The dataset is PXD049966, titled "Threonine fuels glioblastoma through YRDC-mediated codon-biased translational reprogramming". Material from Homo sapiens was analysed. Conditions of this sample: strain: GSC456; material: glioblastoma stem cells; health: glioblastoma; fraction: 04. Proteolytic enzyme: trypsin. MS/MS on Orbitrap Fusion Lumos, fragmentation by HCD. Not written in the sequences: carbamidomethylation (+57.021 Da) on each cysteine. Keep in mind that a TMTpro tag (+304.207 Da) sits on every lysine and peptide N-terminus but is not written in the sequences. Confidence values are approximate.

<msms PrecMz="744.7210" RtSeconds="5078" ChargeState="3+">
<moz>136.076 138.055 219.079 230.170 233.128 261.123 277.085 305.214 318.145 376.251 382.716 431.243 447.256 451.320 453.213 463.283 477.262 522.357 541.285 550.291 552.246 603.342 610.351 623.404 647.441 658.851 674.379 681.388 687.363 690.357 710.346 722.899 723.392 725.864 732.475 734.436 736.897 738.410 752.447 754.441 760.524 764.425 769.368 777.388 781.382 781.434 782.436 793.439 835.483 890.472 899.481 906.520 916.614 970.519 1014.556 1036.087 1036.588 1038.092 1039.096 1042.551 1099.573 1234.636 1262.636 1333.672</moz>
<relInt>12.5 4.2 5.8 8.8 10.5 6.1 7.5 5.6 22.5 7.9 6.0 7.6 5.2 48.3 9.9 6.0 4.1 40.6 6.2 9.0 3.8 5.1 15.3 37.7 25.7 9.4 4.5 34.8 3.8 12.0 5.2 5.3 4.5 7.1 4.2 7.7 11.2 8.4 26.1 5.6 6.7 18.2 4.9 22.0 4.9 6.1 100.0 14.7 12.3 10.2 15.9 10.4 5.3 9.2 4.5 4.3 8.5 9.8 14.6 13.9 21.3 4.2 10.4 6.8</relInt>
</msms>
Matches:
#1 ASFATPYGYAM[+15.9949]ETAK | 99%
Modifications: oxidation on M11 | Formula: C89[13C]14H156N18[15N]4O30S | Mass error: -0.8 ppm | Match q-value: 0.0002 | From protein: Probable bifunctional dTTP/UTP pyrophosphatase/methyltransferase protein (ASMTL, O95671) | Location: 49-63 | Species: Homo sapiens
Ions assigned:
451.32,y1
522.36,y2
623.40,y3
752.45,y4
899.48,y5
970.52,y6
725.86,y10^2
376.25,b1
463.28,b2
610.35,b3
681.39,b4
782.44,b5
1042.55,b7
1099.57,b8
1262.64,b9
1333.67,b10
734.44,y4-H2O
835.48,y5-CH4SO
906.52,y6-CH4SO
764.43,b5-H2O
754.44,a5
1014.56,a7
1234.64,a9
723.39,p-CH4SO^3
219.08,internal AM[+15.9949]
233.13,internal PY-CO
261.12,internal PY
277.09,internal M[+15.9949]E
318.15,internal PYG
552.25,internal PYGYA
136.08,imm(Y)
305.21,cleaved tag